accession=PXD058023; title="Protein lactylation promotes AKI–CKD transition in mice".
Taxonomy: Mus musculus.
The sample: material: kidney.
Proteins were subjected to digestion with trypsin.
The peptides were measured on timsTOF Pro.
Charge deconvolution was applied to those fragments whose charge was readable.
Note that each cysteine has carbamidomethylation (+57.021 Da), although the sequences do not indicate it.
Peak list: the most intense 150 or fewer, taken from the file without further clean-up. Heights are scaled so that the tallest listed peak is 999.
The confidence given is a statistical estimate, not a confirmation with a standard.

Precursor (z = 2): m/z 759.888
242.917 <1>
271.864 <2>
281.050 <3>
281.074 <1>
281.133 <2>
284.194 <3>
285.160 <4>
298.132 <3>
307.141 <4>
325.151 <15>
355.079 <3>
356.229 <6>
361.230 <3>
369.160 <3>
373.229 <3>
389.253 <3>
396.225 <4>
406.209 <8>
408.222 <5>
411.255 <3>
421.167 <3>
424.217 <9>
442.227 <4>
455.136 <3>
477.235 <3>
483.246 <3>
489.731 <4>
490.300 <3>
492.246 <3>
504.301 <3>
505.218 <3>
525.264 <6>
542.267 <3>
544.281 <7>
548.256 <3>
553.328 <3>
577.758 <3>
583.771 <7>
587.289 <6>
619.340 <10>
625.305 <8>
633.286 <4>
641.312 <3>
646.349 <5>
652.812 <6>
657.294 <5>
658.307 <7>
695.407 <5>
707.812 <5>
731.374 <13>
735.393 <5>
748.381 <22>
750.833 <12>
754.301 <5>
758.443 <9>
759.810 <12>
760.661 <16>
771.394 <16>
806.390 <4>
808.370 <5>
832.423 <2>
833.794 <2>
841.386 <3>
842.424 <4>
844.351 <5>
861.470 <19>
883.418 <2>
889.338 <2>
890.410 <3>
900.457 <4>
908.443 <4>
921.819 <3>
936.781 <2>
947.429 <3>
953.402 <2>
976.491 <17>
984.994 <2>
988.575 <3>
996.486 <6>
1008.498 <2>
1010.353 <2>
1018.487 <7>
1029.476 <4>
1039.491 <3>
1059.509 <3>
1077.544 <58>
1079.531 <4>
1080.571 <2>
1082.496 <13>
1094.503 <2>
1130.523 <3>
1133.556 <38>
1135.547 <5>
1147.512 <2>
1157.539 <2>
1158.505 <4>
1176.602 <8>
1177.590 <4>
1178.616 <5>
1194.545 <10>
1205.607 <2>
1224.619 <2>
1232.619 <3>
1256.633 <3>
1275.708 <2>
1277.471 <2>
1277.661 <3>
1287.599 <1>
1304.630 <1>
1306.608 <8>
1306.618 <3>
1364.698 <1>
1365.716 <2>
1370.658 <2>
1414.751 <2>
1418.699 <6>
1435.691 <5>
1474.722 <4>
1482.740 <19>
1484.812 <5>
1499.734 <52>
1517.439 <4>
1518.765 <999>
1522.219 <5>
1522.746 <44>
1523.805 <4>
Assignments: 325.15 b4-H2O, 389.25 y2, 424.22 b5-H2O, 442.23 b5, 490.30 y3, 525.26 b6-H2O, 619.34 y4, 658.31 b7, 731.37 y12++, 748.38 y5, 771.39 b8, 861.47 y6, 976.49 y7, 1029.48 b10, 1077.54 y8, 1130.52 b11, 1176.60 y9, 1277.66 y10, 1364.70 y11, 1518.77 precursor
Plausible peptides:
- GPSTVTDLEETK[hydroxyisobutyryl]R (0.40)